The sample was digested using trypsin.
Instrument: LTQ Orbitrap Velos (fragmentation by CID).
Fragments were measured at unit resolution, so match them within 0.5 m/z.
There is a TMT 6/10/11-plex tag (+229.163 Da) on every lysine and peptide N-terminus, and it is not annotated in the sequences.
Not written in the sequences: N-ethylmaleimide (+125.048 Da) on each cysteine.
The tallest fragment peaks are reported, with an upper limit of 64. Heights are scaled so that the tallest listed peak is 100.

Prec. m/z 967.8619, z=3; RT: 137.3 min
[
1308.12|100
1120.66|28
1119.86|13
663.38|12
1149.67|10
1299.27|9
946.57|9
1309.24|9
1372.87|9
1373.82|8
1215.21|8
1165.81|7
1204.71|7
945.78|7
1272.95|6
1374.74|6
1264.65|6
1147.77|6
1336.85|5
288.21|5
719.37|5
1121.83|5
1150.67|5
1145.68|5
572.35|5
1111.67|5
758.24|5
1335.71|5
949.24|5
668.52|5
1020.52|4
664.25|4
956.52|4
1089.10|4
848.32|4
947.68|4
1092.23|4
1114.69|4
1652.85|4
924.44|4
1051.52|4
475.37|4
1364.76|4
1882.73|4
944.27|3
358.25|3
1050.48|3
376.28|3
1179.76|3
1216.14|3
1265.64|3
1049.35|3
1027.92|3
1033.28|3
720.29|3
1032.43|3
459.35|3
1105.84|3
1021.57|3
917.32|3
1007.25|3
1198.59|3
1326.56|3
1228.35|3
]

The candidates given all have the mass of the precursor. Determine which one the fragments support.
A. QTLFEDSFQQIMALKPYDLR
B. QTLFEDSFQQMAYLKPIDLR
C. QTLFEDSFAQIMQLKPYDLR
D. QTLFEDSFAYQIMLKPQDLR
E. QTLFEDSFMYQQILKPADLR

Answer: A
Matches among the b and y ions: 18 for A, 12 for B, 15 for C, 12 for D and 12 for E.

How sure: 99%
Peak assignments: 288.21 = y2 | 358.25 = b1 | 459.35 = b2 | 572.35 = b3 | 663.38 = y5 | 664.25 = y5 13C | 668.52 = y9(2+) | 719.37 = b4 | 720.29 = b4 13C | 848.32 = b5 | 946.57 = b6-NH3 | 947.68 = b6-NH3 13C | 1020.52 = y6 | 1021.57 = y6 13C | 1032.43 = b7-H2O | 1050.48 = b7 | 1092.23 = y16(2+) | 1119.86 = b15(2+) | 1165.81 = y17(2+) | 1204.71 = y8 | 1272.95 = y19(2+) | 1308.12 = b18(2+) | 1335.71 = y9